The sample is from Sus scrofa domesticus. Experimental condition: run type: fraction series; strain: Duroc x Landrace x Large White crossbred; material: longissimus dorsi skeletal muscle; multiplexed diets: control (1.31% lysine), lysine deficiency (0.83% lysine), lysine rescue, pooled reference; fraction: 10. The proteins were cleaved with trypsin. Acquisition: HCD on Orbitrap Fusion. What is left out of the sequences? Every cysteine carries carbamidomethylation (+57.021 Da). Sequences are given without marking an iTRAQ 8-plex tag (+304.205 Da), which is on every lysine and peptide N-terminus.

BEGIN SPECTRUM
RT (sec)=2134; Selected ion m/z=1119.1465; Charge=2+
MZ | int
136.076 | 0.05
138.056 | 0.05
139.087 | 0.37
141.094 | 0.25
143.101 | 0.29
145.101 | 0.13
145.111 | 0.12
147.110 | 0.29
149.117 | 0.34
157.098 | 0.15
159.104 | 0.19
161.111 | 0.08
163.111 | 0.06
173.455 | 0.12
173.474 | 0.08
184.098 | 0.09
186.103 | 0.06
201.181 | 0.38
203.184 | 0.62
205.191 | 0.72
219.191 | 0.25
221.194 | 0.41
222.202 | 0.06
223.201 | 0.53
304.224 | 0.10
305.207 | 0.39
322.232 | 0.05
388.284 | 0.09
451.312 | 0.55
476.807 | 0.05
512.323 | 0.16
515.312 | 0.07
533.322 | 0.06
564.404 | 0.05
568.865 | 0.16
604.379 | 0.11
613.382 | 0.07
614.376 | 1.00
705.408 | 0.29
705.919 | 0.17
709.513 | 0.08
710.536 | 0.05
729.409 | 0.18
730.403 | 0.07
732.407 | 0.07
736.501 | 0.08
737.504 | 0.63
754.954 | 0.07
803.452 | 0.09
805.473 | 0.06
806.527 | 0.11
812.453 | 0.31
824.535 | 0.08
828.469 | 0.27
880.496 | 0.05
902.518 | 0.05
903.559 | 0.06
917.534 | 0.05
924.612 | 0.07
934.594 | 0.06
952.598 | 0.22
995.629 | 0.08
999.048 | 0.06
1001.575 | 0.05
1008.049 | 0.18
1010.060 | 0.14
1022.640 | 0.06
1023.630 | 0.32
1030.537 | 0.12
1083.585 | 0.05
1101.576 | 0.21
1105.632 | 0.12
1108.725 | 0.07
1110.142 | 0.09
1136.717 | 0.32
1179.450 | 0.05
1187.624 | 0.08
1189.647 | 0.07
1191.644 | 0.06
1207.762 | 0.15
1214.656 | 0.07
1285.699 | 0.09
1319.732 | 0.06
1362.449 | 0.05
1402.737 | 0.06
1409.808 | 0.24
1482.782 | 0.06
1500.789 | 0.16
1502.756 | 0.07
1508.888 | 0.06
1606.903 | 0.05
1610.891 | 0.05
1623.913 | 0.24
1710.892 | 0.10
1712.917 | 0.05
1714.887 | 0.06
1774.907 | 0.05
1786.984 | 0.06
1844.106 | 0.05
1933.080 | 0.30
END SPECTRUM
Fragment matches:
m/z 451.312: y1
m/z 614.376: y2
m/z 729.409: y3
m/z 828.469: y4
m/z 1030.537: y6
m/z 1101.576: y7
m/z 1214.656: y8
m/z 1285.699: y9
m/z 1500.789: y11
m/z 737.504: b1
m/z 824.535: b2
m/z 952.598: b3
m/z 1023.630: b4
m/z 1136.717: b5
m/z 1207.762: b6
m/z 604.379: b6 2+
m/z 1409.808: b8
m/z 705.408: b8 2+
m/z 1508.888: b9
m/z 754.954: b9 2+
m/z 1623.913: b10
m/z 812.453: b10 2+
m/z 1786.984: b11
m/z 1482.782: y11-H2O
m/z 806.527: b2-H2O
m/z 934.594: b3-H2O
m/z 1606.903: b10-NH3
m/z 803.452: b10-H2O 2+
m/z 709.513: a1
m/z 924.612: a3
m/z 1108.725: a5
m/z 1110.142: parent-H2O 2+
m/z 136.076: imm. Y
Possible peptides:
#1 KSQAIASDVDYK, probability 99%
Calculated monoisotopic mass: 2236.2831 Da | Precursor mass error: -2.1 ppm | Share of listed intensity explained: 41% | Cleavages seen: 10 of 11 | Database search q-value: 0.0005